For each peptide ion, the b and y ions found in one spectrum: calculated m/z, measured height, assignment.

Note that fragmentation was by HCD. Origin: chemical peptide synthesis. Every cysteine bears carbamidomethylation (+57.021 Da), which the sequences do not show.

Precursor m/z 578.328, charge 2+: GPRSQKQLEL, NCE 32
(132.102 140) "y1"; (261.145 100) "y2"; (311.183 90) "b3"; (327.688 100) "b6(2+)"; (391.717 640) "b7(2+)"; (398.215 40) "b4"; (448.259 870) "b8(2+)"; (502.287 60) "y4"; (512.780 1000) "b9(2+)"; (526.273 340) "b5";
(654.368 650) "b6"; (782.427 530) "b7"; (895.511 290) "b8"

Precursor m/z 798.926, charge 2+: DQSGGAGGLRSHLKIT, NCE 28
(233.150 20) "y2"; (244.093 110) "b2"; (331.125 20) "b3"; (361.245 160) "y3"; (445.168 10) "b5"; (474.329 40) "y4"; (516.205 10) "b6"; (562.266 110) "b12(2+)"; (618.808 220) "b13(2+)"; (633.867 40) "y13(2+)";
(677.383 90) "y14(2+)"; (682.855 910) "b14(2+)"; (698.420 10) "y6"; (739.397 1000) "b15(2+)"; (741.413 230) "y15(2+)"; (854.521 20) "y7"; (899.433 20) "b10"; (986.465 10) "b11"; (1081.648 40) "y10"; (1123.524 60) "b12";
(1152.685 10) "y11"; (1209.706 10) "y12"; (1236.608 80) "b13"; (1266.728 20) "y13"; (1353.760 20) "y14"

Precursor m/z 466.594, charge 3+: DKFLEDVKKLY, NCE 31
(182.081 280) "y1"; (244.129 160) "b2"; (276.181 40) "y4(2+)"; (295.165 60) "y2"; (325.715 1000) "y5(2+)"; (383.229 80) "y6(2+)"; (391.198 130) "b3"; (423.260 150) "y3"; (447.750 90) "y7(2+)"; (504.282 280) "b4";
(551.355 270) "y4"; (577.826 470) "y9(2+)"; (608.850 50) "b10(2+)"; (633.324 70) "b5"; (641.874 20) "y10(2+)"; (650.424 40) "y5"; (748.351 150) "b6"; (765.451 60) "y6"; (847.420 10) "b7"; (894.493 90) "y7";
(1007.577 10) "y8"

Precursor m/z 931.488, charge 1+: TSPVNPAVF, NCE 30
(265.155 260) "y2"; (385.208 130) "b4"; (433.245 1000) "y4"; (499.251 290) "b5"; (547.287 150) "y5"; (667.341 270) "b7"; (743.409 270) "y7"; (766.409 260) "b8"

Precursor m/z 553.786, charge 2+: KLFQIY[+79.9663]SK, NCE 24
(147.113 80) "y1"; (234.145 120) "y2"; (242.186 240) "b2"; (389.255 110) "b3"; (433.196 40) "y6(2+)"; (477.174 410) "y3"; (489.738 20) "y7(2+)"; (517.313 60) "b4"; (590.259 280) "y4"; (630.397 190) "b5";
(718.317 140) "y5"; (865.386 1000) "y6"; (873.427 120) "b6"; (960.459 120) "b7"; (978.470 660) "y7"

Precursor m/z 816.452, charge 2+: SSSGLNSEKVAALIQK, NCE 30
(147.113 410) "y1"; (175.071 160) "b2"; (275.171 630) "y2"; (319.125 280) "b4"; (388.255 470) "y3"; (432.209 230) "b5"; (501.340 400) "y4"; (572.377 510) "y5"; (643.414 910) "y6"; (685.904 210) "y13(2+)";
(729.420 270) "y14(2+)"; (742.482 460) "y7"; (1060.527 210) "b11"; (1131.564 240) "b12"; (1200.695 1000) "y11"; (1244.648 210) "b13"; (1357.732 170) "b14"; (1370.800 150) "y13"

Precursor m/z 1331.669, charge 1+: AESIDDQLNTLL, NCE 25
(288.119 30) "b3"; (401.203 40) "b4"; (516.230 70) "b5"; (573.361 40) "y5"; (631.257 90) "b6"; (701.419 90) "y6"; (759.316 570) "b7"; (872.400 900) "b8"; (931.473 50) "y8"; (986.443 440) "b9";
(1087.490 1000) "b10"; (1200.574 680) "b11"

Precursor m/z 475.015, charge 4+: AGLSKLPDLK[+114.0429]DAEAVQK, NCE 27
(129.066 350) "b2"; (147.113 240) "y1"; (187.624 10) "y3(2+)"; (223.142 30) "y4(2+)"; (242.150 90) "b3"; (275.171 260) "y2"; (285.684 20) "b6(2+)"; (323.182 20) "y6(2+)"; (329.182 40) "b4"; (374.240 240) "y3";
(380.695 20) "y7(2+)"; (391.724 20) "b8(2+)"; (418.235 60) "b11(3+)"; (443.233 70) "y11(3+)"; (445.277 620) "y4"; (457.277 120) "b5"; (501.764 400) "y8(2+)"; (508.607 20) "b14(3+)"; (523.626 30) "y13(3+)"; (552.637 370) "y14(3+)";
(558.306 300) "y9(2+)"; (570.361 220) "b6"; (574.320 520) "y5"; (584.316 110) "b16(3+)"; (590.332 380) "y15(3+)"; (609.339 550) "y16(3+)"; (615.820 90) "y10(2+)"; (626.848 40) "b11(2+)"; (645.357 440) "y6"; (662.367 120) "b12(2+)";
(664.346 1000) "y11(2+)"; (720.888 370) "y12(2+)"; (726.888 30) "b13(2+)"; (760.384 970) "y7"; (762.407 90) "b14(2+)"; (782.441 120) "b8"; (784.936 110) "y13(2+)"; (828.452 530) "y14(2+)"; (895.525 40) "b9"; (1002.521 80) "y8";
(1327.685 40) "y11"

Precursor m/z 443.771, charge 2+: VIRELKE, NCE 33
(148.060 620) "y1"; (213.160 80) "b2"; (249.655 30) "b4(2+)"; (276.155 240) "y2"; (369.261 190) "b3"; (370.245 80) "b6(2+)"; (389.239 40) "y3"; (394.237 60) "y6(2+)"; (498.303 860) "b4"; (611.388 1000) "b5";
(674.383 350) "y5"; (739.482 660) "b6"; (787.467 310) "y6"

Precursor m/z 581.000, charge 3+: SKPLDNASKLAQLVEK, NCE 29
(147.113 40) "y1"; (216.134 140) "b2"; (276.155 40) "y2"; (375.224 10) "y3"; (600.851 30) "y11(2+)"; (616.366 10) "y5"; (658.364 50) "y12(2+)"; (687.404 40) "y6"; (714.906 60) "y13(2+)"; (726.378 10) "b7";
(763.433 1000) "y14(2+)"; (800.488 30) "y7"; (1015.615 20) "y9"

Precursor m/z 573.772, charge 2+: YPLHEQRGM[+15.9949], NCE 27
(166.053 20) "y1"; (223.075 20) "y2"; (261.123 210) "b2"; (374.207 110) "b3"; (379.176 40) "y3"; (387.172 330) "y6(2+)"; (443.714 270) "y7(2+)"; (462.738 40) "b7(2+)"; (491.249 30) "b8(2+)"; (492.240 1000) "y8(2+)";
(507.234 150) "y4"; (511.266 140) "b4"; (636.277 310) "y5"; (640.309 80) "b5"; (768.367 10) "b6"; (773.336 470) "y6"; (886.420 290) "y7"; (983.473 40) "y8"

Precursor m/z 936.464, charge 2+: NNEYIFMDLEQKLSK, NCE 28
(147.113 40) "y1"; (229.093 410) "b2"; (347.229 150) "y3"; (358.136 780) "b3"; (475.324 100) "y4"; (521.199 470) "b4"; (603.382 100) "y5"; (634.283 230) "b5"; (676.368 80) "y11(2+)"; (732.425 610) "y6";
(757.900 110) "y12(2+)"; (781.352 80) "b6"; (822.421 180) "y13(2+)"; (845.509 180) "y7"; (879.443 160) "y14(2+)"; (960.536 290) "y8"; (1091.577 340) "y9"; (1238.645 1000) "y10"; (1351.729 490) "y11"; (1514.792 300) "y12";
(1638.783 90) "b13"; (1643.835 60) "y13"

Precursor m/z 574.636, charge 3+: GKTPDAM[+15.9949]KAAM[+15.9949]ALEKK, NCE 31
(147.113 170) "y1"; (186.124 770) "b2"; (275.208 180) "y2"; (287.171 330) "b3"; (403.726 20) "y7(2+)"; (404.250 30) "y3"; (439.244 20) "y8(2+)"; (499.251 20) "b5"; (503.292 20) "y9(2+)"; (576.809 20) "y10(2+)";
(588.372 30) "y5"; (612.328 140) "y11(2+)"; (659.828 10) "b13(2+)"; (669.841 70) "y12(2+)"; (718.368 1000) "y13(2+)"; (724.350 40) "b14(2+)"; (735.407 40) "y6"; (768.892 500) "y14(2+)"; (788.397 20) "b15(2+)"; (806.444 60) "y7";
(877.481 50) "y8"; (1005.576 30) "y9"

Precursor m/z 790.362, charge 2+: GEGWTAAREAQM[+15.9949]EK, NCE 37
(147.113 1000) "y1"; (187.071 821) "b2"; (244.093 268) "b3"; (276.155 482) "y2"; (423.191 375) "y3"; (430.172 232) "b4"; (515.241 54) "b10(2+)"; (525.256 54) "y9(2+)"; (531.220 125) "b5"; (551.249 107) "y4";
(575.780 71) "y10(2+)"; (602.257 89) "b6"; (622.286 143) "y5"; (668.819 54) "y11(2+)"; (697.330 179) "y12(2+)"; (751.329 54) "y6"; (829.395 268) "b8"; (907.430 89) "y7"; (958.438 625) "b9"; (978.467 214) "y8";
(1029.475 536) "b10"; (1049.504 303) "y9"; (1150.552 428) "y10"; (1157.533 893) "b11"; (1393.653 71) "y12"